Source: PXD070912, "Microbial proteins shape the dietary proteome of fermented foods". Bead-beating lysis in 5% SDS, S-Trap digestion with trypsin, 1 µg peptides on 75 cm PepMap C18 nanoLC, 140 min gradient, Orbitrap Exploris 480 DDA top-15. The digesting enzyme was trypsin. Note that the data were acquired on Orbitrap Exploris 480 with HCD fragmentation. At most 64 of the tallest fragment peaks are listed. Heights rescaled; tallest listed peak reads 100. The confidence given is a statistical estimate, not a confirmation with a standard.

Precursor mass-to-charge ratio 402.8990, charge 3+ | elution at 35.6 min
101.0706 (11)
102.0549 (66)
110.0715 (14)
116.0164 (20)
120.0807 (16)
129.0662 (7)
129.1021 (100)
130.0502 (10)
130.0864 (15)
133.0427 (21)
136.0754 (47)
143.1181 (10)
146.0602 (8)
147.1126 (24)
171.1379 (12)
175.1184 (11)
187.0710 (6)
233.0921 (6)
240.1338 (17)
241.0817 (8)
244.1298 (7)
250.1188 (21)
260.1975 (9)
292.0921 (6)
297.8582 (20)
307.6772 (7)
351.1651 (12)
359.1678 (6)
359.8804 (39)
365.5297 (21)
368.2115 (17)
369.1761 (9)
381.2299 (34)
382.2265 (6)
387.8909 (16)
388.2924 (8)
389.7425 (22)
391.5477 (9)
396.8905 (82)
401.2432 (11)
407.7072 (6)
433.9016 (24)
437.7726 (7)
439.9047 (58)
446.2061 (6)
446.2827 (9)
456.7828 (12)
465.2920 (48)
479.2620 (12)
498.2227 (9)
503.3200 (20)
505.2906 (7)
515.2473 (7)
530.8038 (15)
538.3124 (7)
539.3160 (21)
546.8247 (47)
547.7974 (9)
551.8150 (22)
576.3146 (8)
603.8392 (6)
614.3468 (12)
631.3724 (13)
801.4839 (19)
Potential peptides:
1. NYKGLQDKIK | 0.99
Molecular formula: C54H91N15O16 | Monoisotopic mass: 1205.6768 Da | Mass error: -1.4 ppm | Share of listed intensity explained: 37% | Cleavages seen: 8 of 9 | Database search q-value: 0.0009 | Precursor neutral mass: 1205.675 Da | Order not fixed by the main ion series: G4-L5
Peak labels:
129.1021 → y1-H2O
465.2920 → y8++
546.8247 → y9++
136.0754 → Y immonium
147.1126 → y1
250.1188 → a2
503.3200 → y4
801.4839 → y7
130.0864 → y1-NH3
631.3724 → y5
456.7828 → y8-NH3++
614.3468 → y5-NH3
401.2432 → y7++
101.0706 → Q immonium
260.1975 → y2
388.2924 → y3
576.3146 → b5
538.3124 → y9-NH3++
307.6772 → y5-NH3++
446.2061 → b4-NH3